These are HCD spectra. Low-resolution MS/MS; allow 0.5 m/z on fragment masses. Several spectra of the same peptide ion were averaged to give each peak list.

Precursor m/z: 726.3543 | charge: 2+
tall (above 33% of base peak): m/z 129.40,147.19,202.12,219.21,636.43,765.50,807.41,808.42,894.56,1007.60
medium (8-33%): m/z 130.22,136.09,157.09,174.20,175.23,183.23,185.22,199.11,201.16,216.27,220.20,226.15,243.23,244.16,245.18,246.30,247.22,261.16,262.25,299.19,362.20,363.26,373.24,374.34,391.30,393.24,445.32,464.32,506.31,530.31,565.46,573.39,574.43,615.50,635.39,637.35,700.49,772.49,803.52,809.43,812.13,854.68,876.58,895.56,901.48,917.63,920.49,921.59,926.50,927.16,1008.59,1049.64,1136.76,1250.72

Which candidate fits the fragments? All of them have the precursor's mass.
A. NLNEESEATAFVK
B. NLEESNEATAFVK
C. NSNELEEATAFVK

Best fit: C
b and y ions matched: 7 for A, 8 for B and 13 for C.

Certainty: firm
Peak annotations: 147.19 = y1; 174.20 = a2; 185.22 = b2-NH3; 202.12 = b2; 246.30 = y2; 299.19 = b3-NH3; 393.24 = y3; 445.32 = b4; 464.32 = y4; 530.31 = a5; 565.46 = y5; 636.43 = y6; 637.35 = y6 M+1; 765.50 = y7; 894.56 = y8; 895.56 = y8 M+1; 1007.60 = y9; 1008.59 = y9 M+1; 1136.76 = y10; 1250.72 = y11